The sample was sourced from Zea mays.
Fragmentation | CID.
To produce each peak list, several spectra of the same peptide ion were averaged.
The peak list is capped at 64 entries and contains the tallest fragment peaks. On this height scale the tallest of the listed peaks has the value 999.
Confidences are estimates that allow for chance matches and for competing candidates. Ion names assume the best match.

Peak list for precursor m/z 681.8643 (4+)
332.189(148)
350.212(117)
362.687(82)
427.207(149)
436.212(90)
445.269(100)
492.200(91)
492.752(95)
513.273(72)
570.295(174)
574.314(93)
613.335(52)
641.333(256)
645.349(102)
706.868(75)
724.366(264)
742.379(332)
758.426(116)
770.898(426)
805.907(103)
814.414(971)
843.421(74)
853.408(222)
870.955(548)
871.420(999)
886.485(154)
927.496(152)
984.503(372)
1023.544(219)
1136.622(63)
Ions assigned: 332.189 [y3 +GQK] | 445.269 [y4 +L] | 574.314 [y5 +E] | 645.349 [y6 +A] | 758.426 [y7 +L] | 886.485 [y8 +Q] | 1023.544 [y9 +H] | 1136.622 [y10 +I] | 706.868 [y12^2 +EF] | 770.898 [y14^2 +GA] | 814.414 [y15^2 +S] | 870.955 [y16^2 +L] | 927.496 [y17^2 +I] | 350.212 [b3 +HVI] | 513.273 [b4 +Y] | 570.295 [b5 +G] | 641.333 [b6 +A] | 742.379 [b7 +T] | 871.420 [b8 +E] | 436.212 [b8^2] | 984.503 [b9 +I] | 492.752 [b9^2] | 805.907 [y15-NH3^2] | 724.366 [b7-H2O] | 362.687 [b7-H2O^2] | 853.408 [b8-H2O] | 427.207 [b8-H2O^2] | 613.335 [a6] | 843.421 [a8]
Leading candidate: HVIYGATEILSGAEFIHQLAELGQK, firm
Modifications: none | Formula: C124H194N32O37 | Explained intensity: 99%